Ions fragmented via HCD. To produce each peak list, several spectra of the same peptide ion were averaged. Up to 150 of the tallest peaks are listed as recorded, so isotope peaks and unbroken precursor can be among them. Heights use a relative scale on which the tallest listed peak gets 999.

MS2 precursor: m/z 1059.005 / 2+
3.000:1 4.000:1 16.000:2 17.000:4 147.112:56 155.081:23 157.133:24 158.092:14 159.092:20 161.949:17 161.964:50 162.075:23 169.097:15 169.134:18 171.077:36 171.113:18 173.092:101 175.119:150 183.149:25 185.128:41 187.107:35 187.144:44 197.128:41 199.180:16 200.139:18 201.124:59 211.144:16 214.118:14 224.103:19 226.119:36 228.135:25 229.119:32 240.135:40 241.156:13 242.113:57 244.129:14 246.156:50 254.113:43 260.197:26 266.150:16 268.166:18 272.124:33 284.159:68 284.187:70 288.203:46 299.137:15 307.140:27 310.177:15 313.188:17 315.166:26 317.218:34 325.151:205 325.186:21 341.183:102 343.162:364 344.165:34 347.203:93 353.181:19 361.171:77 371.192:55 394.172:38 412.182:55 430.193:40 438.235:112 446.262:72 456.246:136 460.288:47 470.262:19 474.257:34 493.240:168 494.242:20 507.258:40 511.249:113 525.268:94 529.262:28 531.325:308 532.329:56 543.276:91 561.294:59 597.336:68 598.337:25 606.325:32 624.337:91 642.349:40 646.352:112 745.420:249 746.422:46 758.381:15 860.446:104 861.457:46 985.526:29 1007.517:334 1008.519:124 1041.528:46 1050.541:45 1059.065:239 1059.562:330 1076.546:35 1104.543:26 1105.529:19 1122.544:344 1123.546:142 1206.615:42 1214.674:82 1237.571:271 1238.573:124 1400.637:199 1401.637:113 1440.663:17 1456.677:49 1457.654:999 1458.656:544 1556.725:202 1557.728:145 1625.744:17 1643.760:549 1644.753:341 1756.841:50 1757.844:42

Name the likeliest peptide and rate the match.
ATSTISVGYDN(+0.98)FDVDALTAR (confident)

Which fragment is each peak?
155.081 -> b2-H2O+, 157.133 -> internal AL-CO, 158.092 -> y1-NH3+, 169.097 -> internal SV-H2O, 173.092 -> b2+, 175.119 -> y1+, 185.128 -> internal AL, 187.107 -> internal SV, 201.124 -> internal IS, 226.119 -> internal SVG-H2O, 242.113 -> b3-H2O+, 244.129 -> internal SVG, 246.156 -> y2+, 343.162 -> b4-H2O+, 344.165 -> b4-H2O+ iso1, 347.203 -> y3+, 361.171 -> b4+, 446.262 -> a5+, 456.246 -> b5-H2O+, 460.288 -> y4+, 474.257 -> b5+, 531.325 -> y5+, 532.329 -> y5+ iso1, 543.276 -> b6-H2O+, 561.294 -> b6+, 642.349 -> b7-H2O+, 646.352 -> y6+, 745.420 -> y7+, 746.422 -> y7+ iso1, 860.446 -> y8+, 861.457 -> y8+ iso1, 1007.517 -> y9+, 1008.519 -> y9+ iso1, 1104.543 -> y10-H2O+, 1105.529 -> y10-H2O+ iso1, 1122.544 -> y10+, 1123.546 -> y10+ iso1, 1237.571 -> y11+, 1238.573 -> y11+ iso1, 1400.637 -> y12+, 1401.637 -> y12+ iso1, 1457.654 -> y13+, 1458.656 -> y13+ iso1, 1556.725 -> y14+, 1557.728 -> y14+ iso1, 1625.744 -> y15-H2O+, 1643.760 -> y15+, 1644.753 -> y15+ iso1, 1756.841 -> y16+, 1757.844 -> y16+ iso1

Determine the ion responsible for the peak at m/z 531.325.
The ion y5+ accounts for m/z 531.325: the last 5 residues (ALTAR), charge 1+.

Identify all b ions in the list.
b2, b4, b5 and b6.

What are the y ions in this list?
y1, y2, y3, y4, y5, y6, y7, y8, y9, y10, y11, y12, y13, y14, y15 and y16.

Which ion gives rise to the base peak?
Peak m/z 1457.654 -> y13+: the last 13 residues (GYDNFDVDALTAR), charge 1+.